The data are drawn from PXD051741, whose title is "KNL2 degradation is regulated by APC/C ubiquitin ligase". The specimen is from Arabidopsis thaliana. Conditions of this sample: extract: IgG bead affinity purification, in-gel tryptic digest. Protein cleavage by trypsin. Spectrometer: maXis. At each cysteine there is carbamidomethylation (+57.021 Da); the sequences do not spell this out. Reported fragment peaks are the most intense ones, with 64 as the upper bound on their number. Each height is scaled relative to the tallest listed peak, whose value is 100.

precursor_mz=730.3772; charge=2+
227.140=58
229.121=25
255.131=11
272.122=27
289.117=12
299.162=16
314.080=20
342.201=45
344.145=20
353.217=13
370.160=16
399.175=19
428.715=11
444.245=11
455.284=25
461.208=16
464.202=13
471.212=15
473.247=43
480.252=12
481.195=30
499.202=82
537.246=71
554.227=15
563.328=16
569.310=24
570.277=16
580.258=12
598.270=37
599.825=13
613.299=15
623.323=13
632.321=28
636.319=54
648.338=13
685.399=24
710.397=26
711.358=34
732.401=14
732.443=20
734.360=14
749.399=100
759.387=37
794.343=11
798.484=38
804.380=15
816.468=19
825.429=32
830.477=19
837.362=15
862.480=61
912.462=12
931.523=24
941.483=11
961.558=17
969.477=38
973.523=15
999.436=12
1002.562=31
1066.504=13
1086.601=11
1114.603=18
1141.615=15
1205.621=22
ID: [+26.0157]-EVDEVLLVGGM[+15.9949]TR
Confidence: 0.90
Lower-ranked matches: -
Modifications: an acetaldehyde adduct on the N-terminus and oxidation on M11
Theoretical neutral mass: 1458.7388 Da
Intensity explained: 52%
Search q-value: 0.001
Order not fixed by the main ion series: E1-V2, G9-R13
Labelled peaks: 227.140 a_2 | 255.131 b_2 | 342.201 EVL internal | 344.145 VDE internal | 370.160 b_3 | 455.284 EVLL internal | 471.212 a_4 | 473.247 y_5-CH4SO | 481.195 b_4-H2O | 499.202 b_4 | 537.246 y_5 | 570.277 a_5 | 580.258 b_5-H2O | 598.270 b_5 | 636.319 y_6 | 685.399 y_7-CH4SO | 711.358 b_6 | 749.399 y_7 | 798.484 y_8-CH4SO | 862.480 y_8 | 961.558 y_9 | 1205.621 y_11